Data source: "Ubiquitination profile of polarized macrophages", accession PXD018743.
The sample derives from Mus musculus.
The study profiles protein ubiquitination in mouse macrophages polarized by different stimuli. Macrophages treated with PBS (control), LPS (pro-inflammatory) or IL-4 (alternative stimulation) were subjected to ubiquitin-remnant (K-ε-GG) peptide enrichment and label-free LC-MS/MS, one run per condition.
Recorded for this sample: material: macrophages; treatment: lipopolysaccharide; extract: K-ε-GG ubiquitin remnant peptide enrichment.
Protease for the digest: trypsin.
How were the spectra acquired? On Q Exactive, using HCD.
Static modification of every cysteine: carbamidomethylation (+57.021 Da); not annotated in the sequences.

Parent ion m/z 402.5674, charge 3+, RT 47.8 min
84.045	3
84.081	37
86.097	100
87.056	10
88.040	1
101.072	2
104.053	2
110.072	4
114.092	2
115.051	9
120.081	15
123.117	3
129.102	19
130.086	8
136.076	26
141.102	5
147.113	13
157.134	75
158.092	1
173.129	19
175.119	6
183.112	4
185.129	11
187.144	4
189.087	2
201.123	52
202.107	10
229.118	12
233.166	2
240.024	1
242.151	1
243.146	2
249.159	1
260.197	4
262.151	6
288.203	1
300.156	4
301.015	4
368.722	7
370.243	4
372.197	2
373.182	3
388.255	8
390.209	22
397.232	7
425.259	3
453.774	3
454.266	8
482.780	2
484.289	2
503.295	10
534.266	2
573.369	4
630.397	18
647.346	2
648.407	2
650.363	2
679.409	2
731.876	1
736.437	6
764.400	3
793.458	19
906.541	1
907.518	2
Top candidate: AIDLYK(gg)QLK
Est. probability: 0.99
Close rivals: none in contention
Elemental formula: C55H92N14O16
Calculated monoisotopic mass: 1204.6816 Da
Bond coverage: 7 of 8
Organism: Mus musculus
Precursor neutral mass: 1204.680 Da
Peak assignments: imm(Q-NH3) (84.05), imm(K-NH3) (84.08), imm(L/I) (86.10), imm(D) (88.04), imm(Q) (101.07), y1-H2O (129.10), y1-NH3 (130.09), imm(Y) (136.08), y1 (147.11), a2 (157.13), b2 (185.13), int ID-CO (201.12), int ID (229.12), int QL (242.15), y2 (260.20), b3 (300.16), y3-H2O (370.24), y3 (388.26), y5++ (397.23), y6++ (453.77), int K(gg)QL (484.29), int YK(gg)Q (534.27), y4 (630.40), y5 (793.46), y6 (906.54)